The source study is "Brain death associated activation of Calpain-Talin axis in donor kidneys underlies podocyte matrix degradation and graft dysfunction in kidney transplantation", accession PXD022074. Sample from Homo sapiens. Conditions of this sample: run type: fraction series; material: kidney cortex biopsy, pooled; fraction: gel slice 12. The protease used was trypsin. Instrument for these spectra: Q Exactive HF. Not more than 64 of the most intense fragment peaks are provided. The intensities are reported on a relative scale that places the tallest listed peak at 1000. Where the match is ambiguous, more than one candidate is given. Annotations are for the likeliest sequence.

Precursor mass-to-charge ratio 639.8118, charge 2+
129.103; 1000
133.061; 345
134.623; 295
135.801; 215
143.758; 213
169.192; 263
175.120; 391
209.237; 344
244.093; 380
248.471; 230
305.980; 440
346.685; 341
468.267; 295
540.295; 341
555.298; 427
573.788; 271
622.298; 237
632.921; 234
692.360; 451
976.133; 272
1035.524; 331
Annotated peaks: 175.12 [y1]; 244.09 [b2]; 346.69 [y6^2+]; 468.27 [y4]; 555.30 [y5]; 573.79 [y10-17^2+]; 692.36 [y6]; 1035.52 [y9]
Best match: DQETLHSHGVR
Match probability: 0.99
Modifications: none
Chemical formula: C52H83N19O19
Calculated monoisotopic mass: 1277.6113 Da
Mass error: -1.7 ppm
Bonds covered: 5 of 10
Observed mass: 1277.609 Da